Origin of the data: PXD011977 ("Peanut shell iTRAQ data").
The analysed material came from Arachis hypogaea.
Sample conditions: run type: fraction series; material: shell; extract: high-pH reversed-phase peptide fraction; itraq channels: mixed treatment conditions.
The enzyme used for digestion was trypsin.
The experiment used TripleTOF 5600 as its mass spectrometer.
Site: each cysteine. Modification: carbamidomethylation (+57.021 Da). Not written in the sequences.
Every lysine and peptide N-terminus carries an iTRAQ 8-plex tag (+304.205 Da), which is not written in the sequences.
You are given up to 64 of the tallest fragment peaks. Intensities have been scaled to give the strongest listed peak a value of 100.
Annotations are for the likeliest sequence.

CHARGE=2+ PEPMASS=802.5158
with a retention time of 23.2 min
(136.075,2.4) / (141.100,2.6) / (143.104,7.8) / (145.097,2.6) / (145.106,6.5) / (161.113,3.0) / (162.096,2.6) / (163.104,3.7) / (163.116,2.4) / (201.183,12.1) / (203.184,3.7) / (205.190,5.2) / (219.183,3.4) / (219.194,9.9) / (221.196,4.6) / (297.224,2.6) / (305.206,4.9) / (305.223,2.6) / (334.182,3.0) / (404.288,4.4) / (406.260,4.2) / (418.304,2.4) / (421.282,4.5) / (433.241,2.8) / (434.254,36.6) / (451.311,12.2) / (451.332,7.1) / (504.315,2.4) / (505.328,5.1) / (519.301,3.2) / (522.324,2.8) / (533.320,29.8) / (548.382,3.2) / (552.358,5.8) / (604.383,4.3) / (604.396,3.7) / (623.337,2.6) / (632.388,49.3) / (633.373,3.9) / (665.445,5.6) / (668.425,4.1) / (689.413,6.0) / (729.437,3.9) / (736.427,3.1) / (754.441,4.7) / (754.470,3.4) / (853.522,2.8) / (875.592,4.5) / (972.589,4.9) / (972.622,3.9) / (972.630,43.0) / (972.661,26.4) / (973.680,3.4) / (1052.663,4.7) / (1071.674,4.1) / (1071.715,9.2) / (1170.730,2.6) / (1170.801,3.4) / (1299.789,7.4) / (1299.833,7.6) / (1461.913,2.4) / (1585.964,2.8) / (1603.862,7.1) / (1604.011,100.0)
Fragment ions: a(1) at 406.26, int PPIL at 421.28, b(1) at 434.25, y(1) at 451.31, a(2) at 505.33, int PPILT at 522.32, b(2) at 533.32, y(2) at 552.36, a(3) at 604.40, b(3) at 632.39, y(3) at 665.45, b(4) at 729.44, y(5) at 875.59, y(6) at 972.63, b(7) at 1052.66, y(7) at 1071.72, p at 1604.01
Leading candidate: EVVPPILTK, probability 99%
Modified residues: only the fixed ones
Calculated mass: 1603.0170 Da
Precursor error: +0.0 ppm
Bonds covered: 7 of 8
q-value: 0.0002
Residues whose order the peaks leave open: P5-I6